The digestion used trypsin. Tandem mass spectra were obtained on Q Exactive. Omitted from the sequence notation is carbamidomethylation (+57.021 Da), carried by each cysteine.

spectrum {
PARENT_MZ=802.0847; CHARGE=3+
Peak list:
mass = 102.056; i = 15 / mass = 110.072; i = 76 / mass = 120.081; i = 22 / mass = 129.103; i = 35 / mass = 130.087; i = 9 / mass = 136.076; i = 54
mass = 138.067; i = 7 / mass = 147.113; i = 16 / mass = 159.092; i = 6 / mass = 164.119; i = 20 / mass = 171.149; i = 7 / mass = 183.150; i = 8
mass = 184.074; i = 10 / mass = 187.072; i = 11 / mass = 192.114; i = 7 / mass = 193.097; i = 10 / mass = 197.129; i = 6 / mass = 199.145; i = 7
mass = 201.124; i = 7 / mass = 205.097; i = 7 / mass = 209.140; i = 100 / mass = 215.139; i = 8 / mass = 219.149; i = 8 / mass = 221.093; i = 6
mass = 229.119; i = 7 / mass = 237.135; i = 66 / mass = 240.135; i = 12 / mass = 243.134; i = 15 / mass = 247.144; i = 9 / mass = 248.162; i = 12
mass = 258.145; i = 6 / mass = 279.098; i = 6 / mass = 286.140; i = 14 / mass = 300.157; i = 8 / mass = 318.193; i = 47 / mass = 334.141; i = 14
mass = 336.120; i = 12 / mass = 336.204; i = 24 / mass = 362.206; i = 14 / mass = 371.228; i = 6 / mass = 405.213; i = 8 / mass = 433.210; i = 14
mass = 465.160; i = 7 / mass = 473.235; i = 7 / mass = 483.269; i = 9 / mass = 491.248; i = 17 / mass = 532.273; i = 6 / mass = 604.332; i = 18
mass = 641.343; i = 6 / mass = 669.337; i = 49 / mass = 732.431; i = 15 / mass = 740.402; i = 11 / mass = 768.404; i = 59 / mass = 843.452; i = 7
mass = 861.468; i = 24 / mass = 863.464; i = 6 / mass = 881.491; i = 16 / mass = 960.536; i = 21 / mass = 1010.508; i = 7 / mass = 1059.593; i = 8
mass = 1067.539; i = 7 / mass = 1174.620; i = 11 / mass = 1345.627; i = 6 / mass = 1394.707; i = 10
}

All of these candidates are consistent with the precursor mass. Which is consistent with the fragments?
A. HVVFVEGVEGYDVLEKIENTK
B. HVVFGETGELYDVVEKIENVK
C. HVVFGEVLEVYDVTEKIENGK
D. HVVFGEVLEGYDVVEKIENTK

Chosen: D (HVVFGEVLEGYDVVEKIENTK). Matched b and y ions by option: 11 for A, 5 for B, 8 for C and 19 for D.

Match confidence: secure
Annotation: 147.11 y1 +K | 248.16 y2 +T | 362.21 y3 +N | 491.25 y4 +E | 604.33 y5 +I | 732.43 y6 +K | 861.47 y7 +E | 960.54 y8 +V | 1059.59 y9 +V | 1174.62 y10 +D | 1394.71 y12 +GY | 237.14 b2 +HV | 336.20 b3 +V | 483.27 b4 +F | 669.34 b6 +GE | 768.40 b7 +V | 881.49 b8 +L | 1067.54 b10 +EG | 1345.63 b12 +YD | 129.10 y1-H2O | 130.09 y1-NH3 | 473.24 y4-H2O | 843.45 y7-H2O | 318.19 b3-H2O | 863.46 b8-H2O | 209.14 a2 | 641.34 a6 | 171.15 int(VV-CO) | 187.07 int(GE) | 193.10 int(GY-CO) | 199.15 int(VV) | 201.12 int(EV-CO) | 205.10 int(FG) | 215.14 int(LE-CO) | 219.15 int(VF-CO) | 221.09 int(GY) | 229.12 int(EV) | 240.14 int(EK-H2O) | 243.13 int(LE) | 247.14 int(VF) | 258.15 int(EK) | 279.10 int(YD) | 286.14 int(GEV) | 300.16 int(LEG) | 334.14 int(FGE) | 336.12 int(GYD) | 371.23 int(EKI) | 433.21 int(VFGE) | 465.16 int(EGYD) | 102.06 imm E | 110.07 imm H | 120.08 imm F | 136.08 imm Y